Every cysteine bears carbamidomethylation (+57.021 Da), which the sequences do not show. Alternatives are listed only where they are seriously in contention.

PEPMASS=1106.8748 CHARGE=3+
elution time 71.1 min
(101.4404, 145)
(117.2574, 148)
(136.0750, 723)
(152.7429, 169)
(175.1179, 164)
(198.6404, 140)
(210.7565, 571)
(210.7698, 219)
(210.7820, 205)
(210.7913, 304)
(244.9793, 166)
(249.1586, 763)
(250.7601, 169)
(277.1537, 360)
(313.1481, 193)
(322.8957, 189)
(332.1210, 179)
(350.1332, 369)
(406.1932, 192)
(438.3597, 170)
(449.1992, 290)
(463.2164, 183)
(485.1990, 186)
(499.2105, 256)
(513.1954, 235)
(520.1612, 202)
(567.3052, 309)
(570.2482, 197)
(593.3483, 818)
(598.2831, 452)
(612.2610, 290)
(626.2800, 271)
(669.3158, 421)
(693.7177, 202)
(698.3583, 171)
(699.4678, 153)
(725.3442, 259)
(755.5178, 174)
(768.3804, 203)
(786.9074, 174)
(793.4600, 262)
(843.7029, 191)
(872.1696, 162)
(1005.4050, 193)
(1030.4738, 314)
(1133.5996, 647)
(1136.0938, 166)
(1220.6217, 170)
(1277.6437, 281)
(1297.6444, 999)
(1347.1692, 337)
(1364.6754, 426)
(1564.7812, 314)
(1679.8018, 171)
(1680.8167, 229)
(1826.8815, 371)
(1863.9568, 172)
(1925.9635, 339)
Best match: YIEGYVPSQADAVVFDSLSGSPNESLPHALR, probable
Modifications: none
Explained intensity: 63%
Termini: one end was not made by the enzyme
Order not shown by the fragments: Y1-I2, P7-V13, S17-L18, P22-E24, S25-L26, P27-L30
Marked peaks: imm Y = 136.0750, y1 = 175.1179, a2 = 249.1586, b2 = 277.1537, internal PSQ = 313.1481, internal EGY-H2O = 332.1210, internal EGY = 350.1332, b3 = 406.1932, internal EGYV = 449.1992, b4 = 463.2164, internal PSQAD = 499.2105, y10++ = 567.3052, internal PSQADA = 570.2482, y5 = 593.3483, a5 = 598.2831, b5 = 626.2800, b6 = 725.3442, y7 = 793.4600, y10 = 1133.5996, y11 = 1220.6217, y12 = 1277.6437, y25++ = 1297.6444, y26++ = 1347.1692, y13 = 1364.6754, y15 = 1564.7812, y16 = 1679.8018, y16 isotope = 1680.8167, y17 = 1826.8815, y18 = 1925.9635

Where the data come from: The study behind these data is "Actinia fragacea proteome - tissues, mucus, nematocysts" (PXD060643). Species sampled: Actinia fragacea. Recorded for this sample: extract: SDT buffer protein extract, trypsin digest. The enzyme used for digestion was trypsin. The mass spectrometer used for acquisition was Q Exactive HF.